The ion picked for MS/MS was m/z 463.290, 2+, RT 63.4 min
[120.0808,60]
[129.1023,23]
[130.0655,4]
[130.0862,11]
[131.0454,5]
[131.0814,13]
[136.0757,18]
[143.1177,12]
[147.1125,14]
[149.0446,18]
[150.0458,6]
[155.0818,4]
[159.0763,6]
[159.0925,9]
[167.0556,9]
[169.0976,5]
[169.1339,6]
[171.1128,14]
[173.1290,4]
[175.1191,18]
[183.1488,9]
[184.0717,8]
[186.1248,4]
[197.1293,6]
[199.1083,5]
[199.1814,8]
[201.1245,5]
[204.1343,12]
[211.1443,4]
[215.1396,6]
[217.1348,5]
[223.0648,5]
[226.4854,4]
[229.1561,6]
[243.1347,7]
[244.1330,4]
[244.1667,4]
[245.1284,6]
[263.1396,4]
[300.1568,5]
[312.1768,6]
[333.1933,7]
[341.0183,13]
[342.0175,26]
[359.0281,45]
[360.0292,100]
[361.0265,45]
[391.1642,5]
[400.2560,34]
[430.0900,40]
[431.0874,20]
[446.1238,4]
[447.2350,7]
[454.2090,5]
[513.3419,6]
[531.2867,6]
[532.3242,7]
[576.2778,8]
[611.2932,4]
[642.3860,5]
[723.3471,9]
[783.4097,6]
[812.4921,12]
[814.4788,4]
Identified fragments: [(400.2560, "y4"), (129.1023, "y1-H2O"), (171.1128, "b2"), (147.1125, "y1"), (204.1343, "y2"), (143.1177, "a2"), (812.4921, "y8"), (130.0862, "y1-NH3"), (513.3419, "y5"), (642.3860, "y6"), (186.1248, "y2-H2O")]
Top hit: LGLEIPVGK
Match probability: 0.99
Molecular formula: C43H76N10O12
Bond coverage: 7 of 8
Order not shown by the fragments: P6-V7

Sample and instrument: The sample was taken from Sporothrix sp. Digested with trypsin. Note that the data were acquired on Orbitrap Exploris 480 with HCD fragmentation.